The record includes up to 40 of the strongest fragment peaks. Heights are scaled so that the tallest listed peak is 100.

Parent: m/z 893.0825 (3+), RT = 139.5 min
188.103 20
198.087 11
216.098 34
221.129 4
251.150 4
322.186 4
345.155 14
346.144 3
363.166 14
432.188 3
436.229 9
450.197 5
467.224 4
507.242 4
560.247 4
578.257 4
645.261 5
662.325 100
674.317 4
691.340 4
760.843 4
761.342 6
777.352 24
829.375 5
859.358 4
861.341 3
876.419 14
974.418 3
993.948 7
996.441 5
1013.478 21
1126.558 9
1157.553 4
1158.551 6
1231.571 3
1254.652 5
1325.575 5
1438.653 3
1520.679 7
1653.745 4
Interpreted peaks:
- y2 +FR, 322.19
- y3 +N, 436.23
- y5 +PE, 662.33
- y6 +D, 777.35
- y7 +V, 876.42
- y8 +H, 1013.48
- y8^2, 507.24
- y9 +L, 1126.56
- y10 +K, 1254.65
- y12 +C[Trioxidation]D, 1520.68
- y12^2, 760.84
- y13^2 +H, 829.38
- y16^2 +SEL, 993.95
- y20^2, 1231.57
- b2 +NT, 216.10
- b3 +F, 363.17
- b4 +S, 450.20
- b5 +Q, 578.26
- b6 +L, 691.34
- b10, 1157.55
- b2-H2O, 198.09
- b3-H2O, 345.16
- b4-H2O, 432.19
- b5-H2O, 560.25
- b6-NH3, 674.32
- b7-NH3, 761.34
- a2, 188.10
- int(LH), 251.15
- int(SELH), 467.22
Best match: NTFSQLSELHC[Trioxidation]DKLHVDPENFR
Probability: 85%
Runners-up: none of these - 15%
PTMs: trioxidation on C11
Calculated monoisotopic mass: 2676.2238 Da
Mass error: +0.7 ppm
Bonds covered: 15 of 21
Measured neutral mass: 2676.226 Da
Order not fixed by the main ion series: N1-T2, S7-L9, C11-D12, P18-E19, F21-R22

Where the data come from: The analysed material came from Taeniopygia guttata. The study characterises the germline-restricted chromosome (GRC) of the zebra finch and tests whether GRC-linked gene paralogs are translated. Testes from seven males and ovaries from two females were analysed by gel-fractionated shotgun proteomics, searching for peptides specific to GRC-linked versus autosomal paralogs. Gonads dounced in RIPA buffer, 150 µg protein run on NuPAGE gel, 4 molecular-weight fractions per sample, in-gel trypsin digestion, StageTip desalting; EASY-nLC 1200 C18 215-min gradient, Q Exactive HF Top20 DDA, MaxQuant LFQ. Conditions of this sample: run type: fraction series; extract: RIPA buffer protein extract, SDS-PAGE in-gel tryptic digest. Peptides were produced with trypsin as the protease. The technique used to fragment the peptides was HCD.